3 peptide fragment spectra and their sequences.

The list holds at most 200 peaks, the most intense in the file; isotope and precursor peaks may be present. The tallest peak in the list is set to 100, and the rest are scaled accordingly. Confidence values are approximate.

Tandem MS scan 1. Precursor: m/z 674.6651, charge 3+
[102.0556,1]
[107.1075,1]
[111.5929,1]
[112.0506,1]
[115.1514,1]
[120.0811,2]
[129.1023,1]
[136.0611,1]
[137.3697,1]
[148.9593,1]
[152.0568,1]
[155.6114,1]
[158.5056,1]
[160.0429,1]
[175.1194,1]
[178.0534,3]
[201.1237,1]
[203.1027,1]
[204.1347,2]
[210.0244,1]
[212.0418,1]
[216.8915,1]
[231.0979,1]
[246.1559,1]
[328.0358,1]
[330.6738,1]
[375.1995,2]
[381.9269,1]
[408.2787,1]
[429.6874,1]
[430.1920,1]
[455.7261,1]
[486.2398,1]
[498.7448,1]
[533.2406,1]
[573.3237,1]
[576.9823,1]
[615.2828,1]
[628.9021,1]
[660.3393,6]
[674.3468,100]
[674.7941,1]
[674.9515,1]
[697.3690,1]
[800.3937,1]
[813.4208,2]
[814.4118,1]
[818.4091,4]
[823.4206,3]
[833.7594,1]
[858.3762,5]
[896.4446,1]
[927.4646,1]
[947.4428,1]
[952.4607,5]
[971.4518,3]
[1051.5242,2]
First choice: IHYSQNDLVEYSPVTEK
Confidence in the match: 90%
PTMs: none; Calculated mass: 2020.9742 Da; Backbone bonds with an ion: 5 of 16; Precursor neutral mass: 2020.973 Da; Residues the ladder does not order: I1-D7, Y11-S12, P13-K17
Identified fragments: 102.0556 = immonium E | 129.1023 = y1-H2O | 429.6874 = b7^2+ | 486.2398 = b8^2+ | 573.3237 = y5 | 823.4206 = y7 | 858.3762 = b7 | 952.4607 = y8 | 971.4518 = b8 | 1051.5242 = y9
Probable second peptide in the scan: TENNRVVNFEGTPDMIGK (3+, m/z 674.33): 204.1347 = y2 | 231.0979 = b2 | 615.2828 = b5 | 660.3393 = y6 | 813.4208 = b7 | 818.4091 = y8 | 927.4646 = b8 | 947.4428 = y9

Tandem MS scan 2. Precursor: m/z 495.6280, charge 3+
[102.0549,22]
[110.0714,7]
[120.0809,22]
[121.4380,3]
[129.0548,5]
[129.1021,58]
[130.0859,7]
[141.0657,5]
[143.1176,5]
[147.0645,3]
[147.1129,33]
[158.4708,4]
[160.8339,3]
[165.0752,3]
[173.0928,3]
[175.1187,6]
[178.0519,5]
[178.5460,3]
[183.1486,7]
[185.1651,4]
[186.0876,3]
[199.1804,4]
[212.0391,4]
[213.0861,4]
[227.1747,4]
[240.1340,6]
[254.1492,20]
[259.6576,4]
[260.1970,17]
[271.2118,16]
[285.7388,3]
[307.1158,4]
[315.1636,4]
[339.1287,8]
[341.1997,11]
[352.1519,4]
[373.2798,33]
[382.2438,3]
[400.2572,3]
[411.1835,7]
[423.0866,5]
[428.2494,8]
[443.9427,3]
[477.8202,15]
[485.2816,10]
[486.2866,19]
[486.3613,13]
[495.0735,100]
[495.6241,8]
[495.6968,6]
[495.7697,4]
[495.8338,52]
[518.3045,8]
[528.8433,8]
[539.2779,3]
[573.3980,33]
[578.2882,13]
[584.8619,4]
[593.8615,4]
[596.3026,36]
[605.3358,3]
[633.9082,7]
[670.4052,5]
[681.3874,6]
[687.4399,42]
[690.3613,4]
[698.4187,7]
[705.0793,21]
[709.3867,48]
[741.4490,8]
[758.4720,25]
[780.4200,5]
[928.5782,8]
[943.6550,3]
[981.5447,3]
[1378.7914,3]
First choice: EGIEKGIANSILIK
Confidence in the match: 99%
PTMs: none; Calculated mass: 1483.8610 Da; Backbone bonds with an ion: 9 of 13; Precursor neutral mass: 1483.862 Da; Residues the ladder does not order: E1-E4, G6-I7
Identified fragments: 102.0549 = a1 | 129.1021 = y1-H2O | 130.0859 = y1-NH3 | 147.1129 = y1 | 186.0876 = AN internal | 199.1804 = IL-CO internal | 227.1747 = IL internal | 260.1970 = y2 | 315.1636 = EKG internal | 373.2798 = y3 | 411.1835 = b4-H2O | 428.2494 = GIEK internal | 486.3613 = y4 | 495.6241 = precursor^3+ | 528.8433 = y10^2+ | 539.2779 = b5-H2O | 573.3980 = y5 | 596.3026 = b6-H2O | 670.4052 = y6-NH3 | 687.4399 = y6 | 709.3867 = b7-H2O | 741.4490 = y7-NH3 | 758.4720 = y7 | 780.4200 = b8-H2O | 928.5782 = y9

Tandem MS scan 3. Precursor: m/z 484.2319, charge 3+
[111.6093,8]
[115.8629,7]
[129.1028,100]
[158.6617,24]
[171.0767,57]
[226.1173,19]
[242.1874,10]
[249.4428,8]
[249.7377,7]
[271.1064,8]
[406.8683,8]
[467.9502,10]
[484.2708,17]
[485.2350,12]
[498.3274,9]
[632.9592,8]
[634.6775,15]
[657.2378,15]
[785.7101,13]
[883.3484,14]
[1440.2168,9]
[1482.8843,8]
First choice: LKPQTPEEEQHD
Confidence in the match: 90%
PTMs: none; Calculated mass: 1449.6736 Da; Backbone bonds with an ion: 4 of 11; Precursor neutral mass: 1449.674 Da; Residues the ladder does not order: L1-K2, P3-T5, P6-E7, E8-Q10, H11-D12
Identified fragments: 242.1874 = b2 | 271.1064 = y2 | 657.2378 = y5 | 883.3484 = y7

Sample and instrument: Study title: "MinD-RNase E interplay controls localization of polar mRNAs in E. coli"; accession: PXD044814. Sample organism: Escherichia coli. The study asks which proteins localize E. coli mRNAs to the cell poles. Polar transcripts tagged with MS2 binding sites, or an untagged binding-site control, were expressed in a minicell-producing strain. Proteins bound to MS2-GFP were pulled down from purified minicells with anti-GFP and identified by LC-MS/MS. The protease here was trypsin. Which instrument? Q Exactive Plus. Multiply charged fragments may be listed at their singly charged m/z, since the data were charge-deconvoluted.